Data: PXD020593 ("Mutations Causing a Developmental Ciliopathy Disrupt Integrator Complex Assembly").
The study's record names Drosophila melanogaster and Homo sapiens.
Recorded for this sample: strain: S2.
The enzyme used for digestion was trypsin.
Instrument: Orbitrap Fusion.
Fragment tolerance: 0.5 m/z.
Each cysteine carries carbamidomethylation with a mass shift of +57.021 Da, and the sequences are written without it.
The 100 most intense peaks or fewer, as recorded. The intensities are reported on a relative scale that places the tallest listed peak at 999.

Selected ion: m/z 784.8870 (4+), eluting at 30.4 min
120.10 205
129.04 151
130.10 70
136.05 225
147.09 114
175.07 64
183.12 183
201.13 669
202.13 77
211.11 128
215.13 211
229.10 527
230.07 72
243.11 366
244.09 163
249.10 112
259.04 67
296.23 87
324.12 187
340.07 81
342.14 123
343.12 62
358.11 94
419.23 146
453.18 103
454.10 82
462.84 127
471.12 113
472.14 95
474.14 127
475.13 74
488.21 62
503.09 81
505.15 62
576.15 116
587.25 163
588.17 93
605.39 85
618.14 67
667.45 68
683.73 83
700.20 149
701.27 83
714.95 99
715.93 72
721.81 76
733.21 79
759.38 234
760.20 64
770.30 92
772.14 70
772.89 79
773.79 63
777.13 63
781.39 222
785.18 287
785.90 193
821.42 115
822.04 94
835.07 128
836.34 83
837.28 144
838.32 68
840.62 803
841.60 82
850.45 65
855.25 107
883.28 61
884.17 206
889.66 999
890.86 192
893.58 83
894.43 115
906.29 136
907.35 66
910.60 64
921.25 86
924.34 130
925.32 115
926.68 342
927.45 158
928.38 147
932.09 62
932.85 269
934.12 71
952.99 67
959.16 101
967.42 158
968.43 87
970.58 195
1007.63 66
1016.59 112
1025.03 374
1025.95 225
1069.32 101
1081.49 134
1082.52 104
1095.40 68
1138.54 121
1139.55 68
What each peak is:
| m/z | ion |
|---|---|
| 147.09 | y1 +K |
| 474.14 | y4 +NNV |
| 587.25 | y5 +I |
| 924.34 | y8 +SHL |
| 462.84 | y8++ |
| 836.34 | y15++ |
| 894.43 | y16++ +D |
| 967.42 | y17++ +F |
| 1025.03 | y18++ +D |
| 1081.49 | y19++ +I |
| 1138.54 | y20++ +N |
| 840.62 | y23+++ +GGE |
| 889.66 | y24+++ +F |
| 229.10 | b2 +EV |
| 471.12 | b4 +IE |
| 618.14 | b5 +F |
| 855.25 | b15++ |
| 926.68 | b25+++ |
| 129.04 | y1-H2O |
| 211.11 | b2-H2O |
| 324.12 | b3-H2O |
| 453.18 | b4-H2O |
| 201.13 | a2 |
| 342.14 | b3 or y3-H2O |
| 120.10 | imm(F) |
| 136.05 | imm(Y) |
First choice: EVIEFGGENIDFDKDGYNGLSHLINNVK
Chance of being right: 99%
PTMs: none | Molecular formula: C139H210N36O47 | Calculated mass: 3135.5149 Da | Precursor error: +1.3 ppm | Matched intensity: 44% | Bonds covered: 15 of 27 | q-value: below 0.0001 | Protein match: GEO08380p1 (RPA3, Q9VYW3) | Organism: Drosophila melanogaster | Order not fixed by the main ion series: E1-V2, I3-E4, G6-E8, K14-D15, G16-L20, S21-L23, N26-V27